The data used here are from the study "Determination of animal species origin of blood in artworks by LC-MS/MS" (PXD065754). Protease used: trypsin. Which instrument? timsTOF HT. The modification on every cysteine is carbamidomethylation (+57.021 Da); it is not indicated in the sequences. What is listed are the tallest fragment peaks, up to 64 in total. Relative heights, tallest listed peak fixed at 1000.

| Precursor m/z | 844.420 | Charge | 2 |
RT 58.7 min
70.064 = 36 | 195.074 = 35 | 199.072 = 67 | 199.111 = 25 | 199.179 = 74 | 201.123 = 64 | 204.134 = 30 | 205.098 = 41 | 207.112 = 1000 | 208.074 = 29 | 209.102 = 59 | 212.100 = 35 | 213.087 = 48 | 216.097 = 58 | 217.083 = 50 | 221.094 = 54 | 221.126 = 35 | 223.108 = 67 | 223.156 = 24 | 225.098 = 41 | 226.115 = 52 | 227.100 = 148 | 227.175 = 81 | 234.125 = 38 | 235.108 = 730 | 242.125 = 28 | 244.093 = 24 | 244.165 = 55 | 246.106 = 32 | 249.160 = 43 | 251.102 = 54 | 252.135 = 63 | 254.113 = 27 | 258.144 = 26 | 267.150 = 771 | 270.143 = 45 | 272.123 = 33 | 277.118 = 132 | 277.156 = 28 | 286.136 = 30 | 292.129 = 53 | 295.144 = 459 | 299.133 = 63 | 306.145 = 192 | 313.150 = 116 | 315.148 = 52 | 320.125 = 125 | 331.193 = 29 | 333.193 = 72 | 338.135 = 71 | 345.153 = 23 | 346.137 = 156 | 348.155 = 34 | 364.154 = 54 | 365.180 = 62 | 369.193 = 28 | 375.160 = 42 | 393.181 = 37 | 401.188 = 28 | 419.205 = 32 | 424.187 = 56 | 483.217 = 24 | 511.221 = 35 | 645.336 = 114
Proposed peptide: YAASSYLSLSPSQWK
Probability: 90%
Explained intensity: 42%
Backbone bonds with an ion: 5 of 14
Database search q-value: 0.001
Source protein: IgG lambda chain constant region (A0A291NH33)
Position in protein: 31-45
Organism: Felis catus
Residues whose order the peaks leave open: Y1-A2, S5-S10, P11-Q13, W14-K15
Explained peaks:
- 70.06: imm P
- 207.11: a2
- 235.11: b2
- 246.11: int ASS
- 254.11: int SPS-H2O
- 272.12: int SPS
- 306.15: b3
- 313.15: int PSQ
- 320.13: int SSY-H2O
- 333.19: y2
- 338.14: int SSY
- 365.18: a4
- 393.18: b4
- 645.34: y5